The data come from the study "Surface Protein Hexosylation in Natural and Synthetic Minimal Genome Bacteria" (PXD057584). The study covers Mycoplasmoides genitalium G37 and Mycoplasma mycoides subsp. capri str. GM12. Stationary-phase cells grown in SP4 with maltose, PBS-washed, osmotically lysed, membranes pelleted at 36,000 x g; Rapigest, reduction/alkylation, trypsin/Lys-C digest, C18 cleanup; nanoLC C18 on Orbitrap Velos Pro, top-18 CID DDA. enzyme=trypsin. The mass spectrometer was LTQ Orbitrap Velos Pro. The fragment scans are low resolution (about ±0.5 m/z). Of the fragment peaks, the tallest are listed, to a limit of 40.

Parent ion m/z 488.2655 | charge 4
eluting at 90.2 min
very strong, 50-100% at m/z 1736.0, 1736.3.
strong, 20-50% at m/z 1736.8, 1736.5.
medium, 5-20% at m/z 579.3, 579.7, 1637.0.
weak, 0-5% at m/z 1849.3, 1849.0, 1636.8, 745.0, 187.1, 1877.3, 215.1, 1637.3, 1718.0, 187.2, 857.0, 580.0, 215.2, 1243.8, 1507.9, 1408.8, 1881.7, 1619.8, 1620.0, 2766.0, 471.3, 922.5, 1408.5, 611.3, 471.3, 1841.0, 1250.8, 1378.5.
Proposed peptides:
1) TLVEQTIKDEEEKFLK	0.90
Mods: none
Calculated mass: 1949.0357 Da
Mass error: -1.4 ppm
Intensity explained: 40%
Measured neutral mass: 1949.033 Da
Peak annotations: 922.5 -> y7; 1507.9 -> y12; 1637.0 -> y13; 1736.0 -> y14; 1849.3 -> y15; 215.1 -> b2; 579.3 -> b10 2+; 1718.0 -> y14-H2O; 187.1 -> a2